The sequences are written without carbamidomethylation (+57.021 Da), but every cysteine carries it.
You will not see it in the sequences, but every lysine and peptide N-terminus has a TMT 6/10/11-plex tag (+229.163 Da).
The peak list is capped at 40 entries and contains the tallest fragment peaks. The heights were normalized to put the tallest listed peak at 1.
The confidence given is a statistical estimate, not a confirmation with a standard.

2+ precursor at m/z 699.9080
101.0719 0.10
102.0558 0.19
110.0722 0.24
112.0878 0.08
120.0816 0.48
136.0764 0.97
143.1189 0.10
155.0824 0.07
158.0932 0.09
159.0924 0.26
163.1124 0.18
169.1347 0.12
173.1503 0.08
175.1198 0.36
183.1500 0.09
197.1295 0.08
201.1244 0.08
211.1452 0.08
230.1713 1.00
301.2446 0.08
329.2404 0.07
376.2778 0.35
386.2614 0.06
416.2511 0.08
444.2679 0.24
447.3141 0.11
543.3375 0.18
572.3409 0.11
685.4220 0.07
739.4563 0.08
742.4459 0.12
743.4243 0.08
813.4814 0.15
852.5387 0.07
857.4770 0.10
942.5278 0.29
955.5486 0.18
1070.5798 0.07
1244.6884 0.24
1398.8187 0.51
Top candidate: VDVPVLWWR
Chance of being right: 0.99
Also possible: -
PTMs: only the fixed ones
Elemental formula: C66[13C]4H104N15[15N]O14
Calculated monoisotopic mass: 1397.8022 Da
Precursor error: -0.6 ppm
Bonds covered: 6 of 8
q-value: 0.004
Observed mass: 1397.801 Da
Termini: one end was not made by the enzyme
Marked peaks: imm. R-17 = 112.0878, y1-17 = 158.0932, imm. W = 159.0924, y1 = 175.1198, tag ion = 230.1713, a1 = 301.2446, b1 = 329.2404, b2 = 444.2679, b3 = 543.3375, b5 = 739.4563, b6 = 852.5387, y7 = 955.5486, y8 = 1070.5798, p = 1398.8187

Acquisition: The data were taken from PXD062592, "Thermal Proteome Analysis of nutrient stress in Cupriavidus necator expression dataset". The analysed material came from Cupriavidus necator H16. Sample details: strain: H16; material: cells. The proteins had been digested by trypsin. Acquired on Q Exactive. Note that fragments of known charge are reported as if singly charged.